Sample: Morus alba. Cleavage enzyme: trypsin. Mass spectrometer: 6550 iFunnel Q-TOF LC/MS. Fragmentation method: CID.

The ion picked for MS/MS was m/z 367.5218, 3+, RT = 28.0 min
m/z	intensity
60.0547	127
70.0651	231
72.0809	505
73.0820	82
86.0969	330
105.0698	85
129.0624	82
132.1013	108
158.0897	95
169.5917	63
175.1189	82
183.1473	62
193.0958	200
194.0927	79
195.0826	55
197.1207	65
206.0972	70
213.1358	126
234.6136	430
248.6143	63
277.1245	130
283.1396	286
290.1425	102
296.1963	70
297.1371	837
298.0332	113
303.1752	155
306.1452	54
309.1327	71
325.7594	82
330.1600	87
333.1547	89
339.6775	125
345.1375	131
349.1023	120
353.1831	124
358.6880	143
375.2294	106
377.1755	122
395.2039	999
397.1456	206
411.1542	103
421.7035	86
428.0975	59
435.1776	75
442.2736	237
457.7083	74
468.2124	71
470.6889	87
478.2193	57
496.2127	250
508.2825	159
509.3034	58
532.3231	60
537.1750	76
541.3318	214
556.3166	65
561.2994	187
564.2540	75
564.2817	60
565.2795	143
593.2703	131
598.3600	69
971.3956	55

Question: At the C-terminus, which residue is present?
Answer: It is arginine (R).

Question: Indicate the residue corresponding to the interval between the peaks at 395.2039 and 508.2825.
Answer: Spacing 113.0786 -> leucine or isoleucine (L/I), residue mass 113.0841.

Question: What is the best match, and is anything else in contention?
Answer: SDHGVPIGYR (0.99)

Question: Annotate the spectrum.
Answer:
y1 175.1189
y2²⁺ 169.5917
y3 395.2039
y4 508.2825
y5²⁺ 303.1752
b4 397.1456
b5 496.2127
b5²⁺ 248.6143
b6 593.2703
b6²⁺ 297.1371
y1-NH3 158.0897
imm P 70.0651
imm V 72.0809
imm L/I 86.0969

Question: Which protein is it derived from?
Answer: PB1 domain-containing protein (L484_017330, W9RRN1, Morus notabilis), residues 375 to 384.

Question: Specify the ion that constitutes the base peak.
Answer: That peak, m/z 395.2039, is y3: the last 3 residues (GYR), charge 1+.

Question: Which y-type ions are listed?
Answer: y1, y2, y3, y4 and y5.

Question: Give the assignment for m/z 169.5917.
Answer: The identity of the m/z 169.5917 peak is y2²⁺: the last 2 residues (YR), charge 2+.